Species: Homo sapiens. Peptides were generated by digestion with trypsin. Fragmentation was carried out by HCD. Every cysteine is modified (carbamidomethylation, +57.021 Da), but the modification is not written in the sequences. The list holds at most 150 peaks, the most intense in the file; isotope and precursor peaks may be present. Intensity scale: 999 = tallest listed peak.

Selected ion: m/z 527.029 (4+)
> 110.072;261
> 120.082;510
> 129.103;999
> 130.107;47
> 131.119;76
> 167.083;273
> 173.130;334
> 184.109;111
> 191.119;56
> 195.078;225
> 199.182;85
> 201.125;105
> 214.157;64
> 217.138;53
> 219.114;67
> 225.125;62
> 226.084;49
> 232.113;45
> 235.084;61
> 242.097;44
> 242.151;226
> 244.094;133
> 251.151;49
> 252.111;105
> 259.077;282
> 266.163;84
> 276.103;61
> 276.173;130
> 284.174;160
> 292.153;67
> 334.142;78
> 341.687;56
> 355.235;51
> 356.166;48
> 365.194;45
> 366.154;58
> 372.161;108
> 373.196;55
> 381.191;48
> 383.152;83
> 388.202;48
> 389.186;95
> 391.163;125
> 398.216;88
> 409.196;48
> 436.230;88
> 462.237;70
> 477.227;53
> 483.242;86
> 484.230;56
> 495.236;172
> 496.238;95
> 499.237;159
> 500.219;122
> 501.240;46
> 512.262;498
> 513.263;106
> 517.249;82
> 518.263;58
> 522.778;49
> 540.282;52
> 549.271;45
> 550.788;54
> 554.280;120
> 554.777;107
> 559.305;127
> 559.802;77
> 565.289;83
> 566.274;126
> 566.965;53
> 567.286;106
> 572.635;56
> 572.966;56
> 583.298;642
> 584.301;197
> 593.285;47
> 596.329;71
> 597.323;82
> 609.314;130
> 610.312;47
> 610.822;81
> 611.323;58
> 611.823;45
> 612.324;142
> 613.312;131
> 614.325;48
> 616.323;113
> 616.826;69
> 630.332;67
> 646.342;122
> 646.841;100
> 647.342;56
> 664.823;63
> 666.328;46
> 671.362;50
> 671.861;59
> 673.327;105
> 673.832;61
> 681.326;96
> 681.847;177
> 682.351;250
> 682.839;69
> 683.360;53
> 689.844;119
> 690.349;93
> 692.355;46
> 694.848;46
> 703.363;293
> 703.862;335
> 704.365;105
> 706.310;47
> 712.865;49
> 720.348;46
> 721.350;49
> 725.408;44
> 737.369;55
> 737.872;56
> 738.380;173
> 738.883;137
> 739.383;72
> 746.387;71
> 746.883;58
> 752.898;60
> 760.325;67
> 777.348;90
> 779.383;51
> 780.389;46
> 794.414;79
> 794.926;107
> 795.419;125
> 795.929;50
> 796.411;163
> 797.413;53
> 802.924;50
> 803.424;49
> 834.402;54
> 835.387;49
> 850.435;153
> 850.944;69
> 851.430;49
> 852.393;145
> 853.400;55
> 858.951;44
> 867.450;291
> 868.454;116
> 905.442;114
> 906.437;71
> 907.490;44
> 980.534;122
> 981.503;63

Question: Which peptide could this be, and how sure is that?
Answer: QM[Oxidation]LQLLMNHLANVANNHK, 0.99

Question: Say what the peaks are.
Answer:
284.174  y2+
398.216  y3+
512.262  y4+
583.298  y5+
292.153  y5++
341.687  y6++
796.411  y7+
867.450  y8+
980.534  y9+
559.305  y10++
616.323  y11++
681.847  y12++
738.380  y13++
794.926  y14++
858.951  y15++
276.103  b2+
389.186  b3+
517.249  b4+
630.332  b5+
129.103  y1-H2O+
266.163  y2-H2O+
381.191  y3-NH3+
495.236  y4-NH3+
566.274  y5-NH3+
779.383  y7-NH3+
550.788  y10-NH3++
673.327  y12-NH3++
850.435  y15-NH3++
259.077  b2-NH3+
372.161  b3-NH3+
499.237  b4-H2O+
500.219  b4-NH3+
612.324  b5-H2O+
613.312  b5-NH3+
725.408  b6-H2O+
554.280  b9-H2O++
610.822  b10-H2O++
646.342  b11-H2O++
703.363  b12-H2O++
703.862  b12-NH3++
752.898  b13-H2O++
522.778  prec-NH3++++
214.157  internal LQ-CO
242.151  internal LQ
251.151  internal HL
252.111  internal NH
355.235  internal LQL
365.194  internal NHL
366.154  internal NNH
383.152  internal MNH
436.230  internal NHLA
496.238  internal LMNH
110.072  H immonium
130.107  y1-H2O+ isotope
513.263  y4+ isotope
554.777  b9-H2O++ isotope
559.802  y10++ isotope
584.301  y5+ isotope
611.323  b10-H2O++ isotope
611.823  b10-H2O++ 2nd isotope
616.826  y11++ isotope
646.841  b11-H2O++ isotope
647.342  b11-H2O++ 2nd isotope
673.832  y12-NH3++ isotope
682.351  y12++ isotope
704.365  b12-NH3++ isotope
738.883  y13++ isotope
739.383  y13++ 2nd isotope
780.389  y7-NH3+ isotope
797.413  y7+ isotope
850.944  y15-NH3++ isotope
868.454  y8+ isotope

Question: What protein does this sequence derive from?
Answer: Rho GTPase-activating protein 26 (ARHGAP26, Q9UNA1), residues 502 to 519.

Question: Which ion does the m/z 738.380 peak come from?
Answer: Peak m/z 738.380 -> y13++: the last 13 residues (LMNHLANVANNHK), charge 2+.

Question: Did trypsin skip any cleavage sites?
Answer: Zero.

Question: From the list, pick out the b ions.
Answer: b2, b3, b4 and b5.